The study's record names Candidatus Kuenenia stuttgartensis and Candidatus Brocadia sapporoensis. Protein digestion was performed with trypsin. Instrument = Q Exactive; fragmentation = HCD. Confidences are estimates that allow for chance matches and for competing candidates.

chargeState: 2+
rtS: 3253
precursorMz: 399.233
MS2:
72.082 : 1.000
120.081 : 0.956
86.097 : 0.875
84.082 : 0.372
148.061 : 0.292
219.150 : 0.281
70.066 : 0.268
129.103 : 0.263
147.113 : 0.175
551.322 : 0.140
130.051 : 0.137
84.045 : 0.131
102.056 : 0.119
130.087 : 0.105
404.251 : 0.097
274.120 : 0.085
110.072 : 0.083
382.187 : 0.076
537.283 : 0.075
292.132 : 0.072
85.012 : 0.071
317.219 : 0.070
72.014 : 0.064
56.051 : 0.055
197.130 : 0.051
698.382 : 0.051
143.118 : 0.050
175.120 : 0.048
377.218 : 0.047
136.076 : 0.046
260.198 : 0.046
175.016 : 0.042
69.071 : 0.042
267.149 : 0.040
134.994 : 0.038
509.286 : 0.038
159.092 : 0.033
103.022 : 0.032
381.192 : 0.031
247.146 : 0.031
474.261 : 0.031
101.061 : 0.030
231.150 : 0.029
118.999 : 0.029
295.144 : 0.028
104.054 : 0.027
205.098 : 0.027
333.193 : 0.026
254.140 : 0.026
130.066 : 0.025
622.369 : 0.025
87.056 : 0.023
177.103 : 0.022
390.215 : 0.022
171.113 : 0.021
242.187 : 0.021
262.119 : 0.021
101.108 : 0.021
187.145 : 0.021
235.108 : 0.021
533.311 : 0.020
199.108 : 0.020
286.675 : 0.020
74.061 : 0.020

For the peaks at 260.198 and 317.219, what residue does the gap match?
Peak-to-peak difference 57.021; matches glycine (G), residue mass 57.021.

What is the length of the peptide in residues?
A total of 7 residues.

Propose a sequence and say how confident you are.
VFFSGLK (99%)

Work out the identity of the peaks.
Imm-V at 72.08 | Imm-K-NH3 at 84.08 | Imm-L/I at 86.10 | Imm-K at 101.11 | Imm-F at 120.08 | y1-H2O at 129.10 | y1-NH3 at 130.09 | internal-GL-CO at 143.12 | y1 at 147.11 | internal-GL at 171.11 | a2 at 219.15 | internal-FS at 235.11 | y2-H2O at 242.19 | b2 at 247.15 | y2 at 260.20 | internal-FF-CO at 267.15 | internal-FSG-H2O at 274.12 | internal-FSG at 292.13 | internal-FF at 295.14 | y3 at 317.22 | y4 at 404.25 | y5-H2O at 533.31 | y5 at 551.32 | y6 at 698.38

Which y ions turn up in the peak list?
y1, y2, y3, y4, y5 and y6.

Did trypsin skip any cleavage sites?
Zero missed sites.

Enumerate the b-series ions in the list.
b2.

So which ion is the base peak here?
Peak m/z 72.082 -> Imm-V: the immonium ion of valine.